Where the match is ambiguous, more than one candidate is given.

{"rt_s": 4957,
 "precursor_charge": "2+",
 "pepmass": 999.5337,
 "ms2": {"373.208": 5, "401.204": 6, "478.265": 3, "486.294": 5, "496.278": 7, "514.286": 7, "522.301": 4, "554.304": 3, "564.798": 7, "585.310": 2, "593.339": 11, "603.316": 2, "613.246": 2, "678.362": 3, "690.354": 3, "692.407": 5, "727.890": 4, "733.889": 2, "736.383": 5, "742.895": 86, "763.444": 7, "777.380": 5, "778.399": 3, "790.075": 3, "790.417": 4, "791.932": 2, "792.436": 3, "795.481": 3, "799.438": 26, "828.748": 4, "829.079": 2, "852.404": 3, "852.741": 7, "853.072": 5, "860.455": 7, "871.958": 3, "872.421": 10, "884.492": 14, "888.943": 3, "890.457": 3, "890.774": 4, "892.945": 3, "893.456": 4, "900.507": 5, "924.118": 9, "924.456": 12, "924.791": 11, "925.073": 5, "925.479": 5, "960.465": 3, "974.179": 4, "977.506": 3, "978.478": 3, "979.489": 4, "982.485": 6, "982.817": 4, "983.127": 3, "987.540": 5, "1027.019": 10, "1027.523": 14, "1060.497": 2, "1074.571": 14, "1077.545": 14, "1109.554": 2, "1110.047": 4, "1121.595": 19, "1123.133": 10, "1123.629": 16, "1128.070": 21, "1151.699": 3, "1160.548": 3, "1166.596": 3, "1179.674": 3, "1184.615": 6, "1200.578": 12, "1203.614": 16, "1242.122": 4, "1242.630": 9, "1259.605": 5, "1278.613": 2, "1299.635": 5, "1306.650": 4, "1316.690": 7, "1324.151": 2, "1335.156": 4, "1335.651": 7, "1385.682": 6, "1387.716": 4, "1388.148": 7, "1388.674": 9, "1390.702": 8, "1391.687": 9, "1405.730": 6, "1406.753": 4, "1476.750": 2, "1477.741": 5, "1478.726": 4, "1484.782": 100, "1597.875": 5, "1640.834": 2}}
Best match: TEGIIPALESSHAVAYALR
Chance of being right: 0.99
Elemental formula: C89H144N24O28 | Precursor mass error: -2.7 ppm | Intensity explained: 45% | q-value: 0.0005
Fragment annotation: 522.301 = y4, 593.339 = y5, 692.407 = y6, 763.444 = y7, 900.507 = y8, 987.540 = y9, 1074.571 = y10, 1203.614 = y11, 1316.690 = y12, 1387.716 = y13, 1484.782 = y14, 742.895 = y14^2, 1597.875 = y15, 799.438 = y15^2, 884.492 = y17^2, 401.204 = b4, 514.286 = b5, 1306.650 = b13, 1405.730 = b14, 1476.750 = b15, 733.889 = y14-H2O^2, 496.278 = b5-H2O, 373.208 = a4, 486.294 = a5

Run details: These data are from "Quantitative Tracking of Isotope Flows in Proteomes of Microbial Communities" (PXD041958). Conditions of this sample: organism: acid mine drainage microbial community; material: biofilm; time: time point 0; setting: laboratory bioreactor, 40 °C, aerobic. Protease used: trypsin. Mass spectrometer LTQ Orbitrap Velos, fragmentation CID.